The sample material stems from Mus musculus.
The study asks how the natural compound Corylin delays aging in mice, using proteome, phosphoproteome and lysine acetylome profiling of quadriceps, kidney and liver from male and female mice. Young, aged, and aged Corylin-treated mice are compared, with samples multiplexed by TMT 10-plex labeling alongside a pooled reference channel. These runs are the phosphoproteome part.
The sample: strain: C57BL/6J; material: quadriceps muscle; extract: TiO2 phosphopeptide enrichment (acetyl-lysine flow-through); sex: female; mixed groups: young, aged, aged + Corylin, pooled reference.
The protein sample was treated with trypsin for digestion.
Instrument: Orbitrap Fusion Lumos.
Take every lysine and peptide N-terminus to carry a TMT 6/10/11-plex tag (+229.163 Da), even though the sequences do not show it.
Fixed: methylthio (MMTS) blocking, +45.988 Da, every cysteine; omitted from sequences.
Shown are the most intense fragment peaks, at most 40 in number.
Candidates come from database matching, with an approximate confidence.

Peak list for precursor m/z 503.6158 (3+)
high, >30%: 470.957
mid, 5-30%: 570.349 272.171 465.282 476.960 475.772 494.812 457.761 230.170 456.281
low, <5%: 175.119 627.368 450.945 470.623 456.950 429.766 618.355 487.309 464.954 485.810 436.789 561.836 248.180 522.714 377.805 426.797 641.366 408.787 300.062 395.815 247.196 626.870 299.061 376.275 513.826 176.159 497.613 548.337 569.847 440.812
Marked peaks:
  175.119 y1 +R
  272.171 y2 +P
  436.789 b3++ +RKE
  487.309 b4++ +T
  570.349 b6-H3PO4++
  470.957 precursor-H3PO4+++
  497.613 precursor-H2O+++
  230.170 intact tag
Peptide call: RKETPS[+79.9663]PR
ID confidence: 90%
Mods: phosphorylation on S6; Chemical formula: C56[13C]8H112N17[15N]2O20P; Monoisotopic mass: 1507.8278 Da; Explained intensity: 60%; Bonds covered: 4 of 7; From protein: Serine/arginine repetitive matrix protein 2 (Srrm2, Q8BTI8); Location: 2686-2693; Protein's organism: Mus musculus; Observed mass: 1507.826 Da; Order not fixed by the main ion series: R1-E3, P5-S6